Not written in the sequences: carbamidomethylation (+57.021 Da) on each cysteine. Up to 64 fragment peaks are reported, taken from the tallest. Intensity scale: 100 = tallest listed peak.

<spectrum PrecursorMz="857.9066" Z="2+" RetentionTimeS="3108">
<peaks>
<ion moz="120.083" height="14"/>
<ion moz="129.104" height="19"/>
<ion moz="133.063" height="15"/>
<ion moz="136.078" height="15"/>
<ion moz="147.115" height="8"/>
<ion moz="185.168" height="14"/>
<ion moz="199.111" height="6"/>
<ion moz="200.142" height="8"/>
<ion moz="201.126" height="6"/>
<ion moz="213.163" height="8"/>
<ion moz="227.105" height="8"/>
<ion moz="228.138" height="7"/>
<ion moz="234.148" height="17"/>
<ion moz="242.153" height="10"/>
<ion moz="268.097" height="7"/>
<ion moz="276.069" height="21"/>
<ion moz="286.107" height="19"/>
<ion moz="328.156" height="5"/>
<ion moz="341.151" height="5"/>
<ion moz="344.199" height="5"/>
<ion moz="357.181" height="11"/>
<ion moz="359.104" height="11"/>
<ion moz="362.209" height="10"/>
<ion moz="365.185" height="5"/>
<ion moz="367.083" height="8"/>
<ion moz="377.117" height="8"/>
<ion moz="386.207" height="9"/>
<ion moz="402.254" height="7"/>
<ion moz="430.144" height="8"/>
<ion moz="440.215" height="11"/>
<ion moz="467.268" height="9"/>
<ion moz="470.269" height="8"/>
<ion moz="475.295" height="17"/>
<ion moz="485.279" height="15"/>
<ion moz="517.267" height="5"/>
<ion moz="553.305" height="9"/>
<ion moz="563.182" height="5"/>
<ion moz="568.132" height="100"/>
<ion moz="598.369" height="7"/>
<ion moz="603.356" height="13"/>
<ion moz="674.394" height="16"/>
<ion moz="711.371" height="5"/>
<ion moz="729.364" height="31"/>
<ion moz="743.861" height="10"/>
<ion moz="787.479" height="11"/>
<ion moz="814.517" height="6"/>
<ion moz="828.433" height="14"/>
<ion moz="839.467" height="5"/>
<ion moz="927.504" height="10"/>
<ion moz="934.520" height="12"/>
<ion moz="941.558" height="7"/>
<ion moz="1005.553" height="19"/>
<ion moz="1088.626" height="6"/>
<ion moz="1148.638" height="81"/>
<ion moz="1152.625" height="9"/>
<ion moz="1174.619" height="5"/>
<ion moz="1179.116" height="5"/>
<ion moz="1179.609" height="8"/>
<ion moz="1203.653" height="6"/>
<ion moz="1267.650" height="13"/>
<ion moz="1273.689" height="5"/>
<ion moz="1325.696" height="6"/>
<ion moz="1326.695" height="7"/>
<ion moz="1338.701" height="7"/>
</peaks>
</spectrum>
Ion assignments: 147.12: y1+ | 234.15: y2+ | 362.21: y3+ | 475.30: y4+ | 603.36: y5+ | 674.39: y6+ | 787.48: y7+ | 934.52: y8+ | 1005.55: y9+ | 1152.63: y10+ | 1267.65: y11+ | 1338.70: y12+ | 276.07: b2+ | 377.12: b3+ | 563.18: b5+ | 129.10: y1-H2O+ | 344.20: y3-H2O+ | 941.56: y9-CH4SO+ | 1088.63: y10-CH4SO+ | 1203.65: y11-CH4SO+ | 711.37: y13-H2O++ | 359.10: b3-H2O+ | 430.14: b4-H2O+ | 120.08: imm F
Top candidate: DCTADFAM[+15.9949]LAQLQSK 99%
Theoretical neutral mass: 1713.7702 Da | Explained intensity: 34% | Cleavages seen: 13 of 14 | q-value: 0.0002

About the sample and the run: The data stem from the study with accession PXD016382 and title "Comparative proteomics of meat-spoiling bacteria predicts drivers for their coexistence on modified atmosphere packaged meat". The sample: material: bacterial cells; medium: meat simulation medium; time: exponential growth phase. Peptides were generated by digestion with trypsin. Instrument: Q Exactive HF-X, HCD.